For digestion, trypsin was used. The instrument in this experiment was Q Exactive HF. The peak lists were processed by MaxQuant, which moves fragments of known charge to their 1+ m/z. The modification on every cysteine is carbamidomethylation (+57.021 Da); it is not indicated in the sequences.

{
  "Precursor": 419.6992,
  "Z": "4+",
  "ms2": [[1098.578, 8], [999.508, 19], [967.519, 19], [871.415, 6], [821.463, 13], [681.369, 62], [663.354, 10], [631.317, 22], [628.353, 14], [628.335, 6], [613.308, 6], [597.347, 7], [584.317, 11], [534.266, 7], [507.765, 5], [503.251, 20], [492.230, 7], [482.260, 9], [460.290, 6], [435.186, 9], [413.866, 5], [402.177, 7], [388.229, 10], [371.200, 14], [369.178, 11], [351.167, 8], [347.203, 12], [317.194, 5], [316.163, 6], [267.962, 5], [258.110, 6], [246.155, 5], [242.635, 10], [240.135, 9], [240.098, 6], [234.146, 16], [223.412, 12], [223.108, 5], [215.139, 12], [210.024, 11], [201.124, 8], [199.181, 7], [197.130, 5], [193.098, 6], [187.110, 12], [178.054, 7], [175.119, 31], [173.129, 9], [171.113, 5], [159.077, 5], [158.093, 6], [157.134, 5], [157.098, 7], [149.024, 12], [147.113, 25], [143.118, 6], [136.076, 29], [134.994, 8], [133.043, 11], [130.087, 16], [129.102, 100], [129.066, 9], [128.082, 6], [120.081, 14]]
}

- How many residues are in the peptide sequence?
  Residues: 13.

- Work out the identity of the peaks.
  y(1)-H2O 129.102
immonium Y 136.076
y(1) 147.113
y(5) 631.317
y(2) 234.146
y(1)-NH3 130.087
b(2)-H2O^2+ 120.081
y(3) 371.200
b(3)-NH3 369.178
immonium C(cam) 133.043
b(4)-NH3 482.260
b(2)-NH3 240.135
y(4) 534.266
y(5)-H2O 613.308
b(5) 628.335
y(5)^2+ 316.163

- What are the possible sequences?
  QKELEQECPYHSK [0.99]

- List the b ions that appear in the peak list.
  b5.

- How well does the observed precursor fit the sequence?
  The error is +0.3 ppm, given a calculated m/z of 419.6991.

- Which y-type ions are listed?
  y1, y2, y3, y4 and y5.

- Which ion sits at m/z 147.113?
  The signal at m/z 147.113 corresponds to y(1), namely the last residue (K), charge 1+.